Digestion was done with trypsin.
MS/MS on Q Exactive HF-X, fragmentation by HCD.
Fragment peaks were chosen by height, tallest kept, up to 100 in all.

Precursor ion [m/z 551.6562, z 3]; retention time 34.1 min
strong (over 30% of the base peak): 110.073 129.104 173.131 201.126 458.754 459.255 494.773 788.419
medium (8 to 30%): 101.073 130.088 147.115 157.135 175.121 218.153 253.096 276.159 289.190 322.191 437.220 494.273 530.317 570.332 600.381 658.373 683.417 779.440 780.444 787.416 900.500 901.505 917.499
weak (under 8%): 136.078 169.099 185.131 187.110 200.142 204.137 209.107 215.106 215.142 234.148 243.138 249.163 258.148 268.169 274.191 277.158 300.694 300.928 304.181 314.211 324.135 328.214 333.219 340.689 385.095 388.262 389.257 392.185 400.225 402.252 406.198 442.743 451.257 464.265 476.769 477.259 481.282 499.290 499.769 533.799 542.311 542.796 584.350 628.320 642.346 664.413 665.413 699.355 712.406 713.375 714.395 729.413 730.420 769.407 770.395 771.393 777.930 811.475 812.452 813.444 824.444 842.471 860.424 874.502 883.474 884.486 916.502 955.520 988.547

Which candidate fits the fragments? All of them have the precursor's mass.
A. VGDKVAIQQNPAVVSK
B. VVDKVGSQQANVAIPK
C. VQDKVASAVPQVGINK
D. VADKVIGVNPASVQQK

Answer: A (VGDKVAIQQNPAVVSK). Matched b and y ions stand at 12 for A, 2 for B, 4 for C and 2 for D.

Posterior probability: 99%
Assigned peaks:
129.104: a2
147.115: y1
600.381: y6
130.088: y1-NH3
683.417: b7
570.332: b6
101.073: Imm-Q
665.413: b7-H2O
333.219: y3
277.158: b6-NH3²⁺
300.694: y6²⁺
533.799: y10-NH3²⁺
234.148: y2
811.475: b8
542.311: y10²⁺
842.471: y8
477.259: y9-NH3²⁺
499.290: b5
481.282: b5-H2O
400.225: b4
476.769: y9-H2O²⁺
Likely interfering peptide: LAHDLYVAAK, 2+, precursor 550.82. Ions: b2 185.131, y2 218.153, y3 289.190, b3 322.191, y4 388.262, b4 437.220, y6 664.413, b6 713.375, y7 779.440, b8 883.474, y8 916.502